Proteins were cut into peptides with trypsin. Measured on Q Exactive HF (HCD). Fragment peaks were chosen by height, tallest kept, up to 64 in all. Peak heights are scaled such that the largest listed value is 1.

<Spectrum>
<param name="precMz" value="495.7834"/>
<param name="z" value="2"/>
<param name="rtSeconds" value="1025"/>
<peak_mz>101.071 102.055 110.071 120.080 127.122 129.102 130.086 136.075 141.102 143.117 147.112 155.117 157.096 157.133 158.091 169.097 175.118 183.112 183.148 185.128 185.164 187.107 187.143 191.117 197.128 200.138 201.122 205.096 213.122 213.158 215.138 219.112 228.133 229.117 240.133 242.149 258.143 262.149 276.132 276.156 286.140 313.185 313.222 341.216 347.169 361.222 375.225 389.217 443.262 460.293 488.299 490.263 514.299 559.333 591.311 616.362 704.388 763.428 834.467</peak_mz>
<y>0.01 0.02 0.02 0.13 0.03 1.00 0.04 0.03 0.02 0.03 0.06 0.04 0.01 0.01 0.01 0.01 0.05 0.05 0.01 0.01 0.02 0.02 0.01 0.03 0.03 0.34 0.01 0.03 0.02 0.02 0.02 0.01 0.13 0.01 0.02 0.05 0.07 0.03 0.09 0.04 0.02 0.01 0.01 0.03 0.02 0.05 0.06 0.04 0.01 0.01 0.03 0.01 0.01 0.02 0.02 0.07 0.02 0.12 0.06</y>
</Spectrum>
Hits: {"[Carbamidomethyl]-VAFGALVEK": "90%"}
Modified residues: carbamidomethylation on the N-terminus
Calculated monoisotopic mass: 989.5546 Da
Mass error: -2.4 ppm
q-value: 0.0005
Measured neutral mass: 989.552 Da
Order not fixed by the main ion series: G4-A5
Peak annotations: 102.055 = imm(E) | 120.080 = imm(F) | 129.102 = a(1) | 130.086 = y(1)-NH3 | 147.112 = y(1) | 157.096 = b(1) | 157.133 = int(AL-CO) | 185.128 = int(AL) | 185.164 = int(LV-CO) | 191.117 = int(AF-CO) | 200.138 = a(2) | 201.122 = int(VE-CO) | 205.096 = int(FG) | 213.158 = int(LV) | 219.112 = int(AF) | 228.133 = b(2) | 229.117 = int(VE) | 242.149 = int(GAL) | 258.143 = y(2)-H2O | 276.132 = int(AFG) | 276.156 = y(2) | 341.216 = int(GALV) | 347.169 = int(AFGA) | 375.225 = y(3) | 389.217 = int(FGAL) | 488.299 = y(4) | 616.362 = y(6) | 763.428 = y(7) | 834.467 = y(8)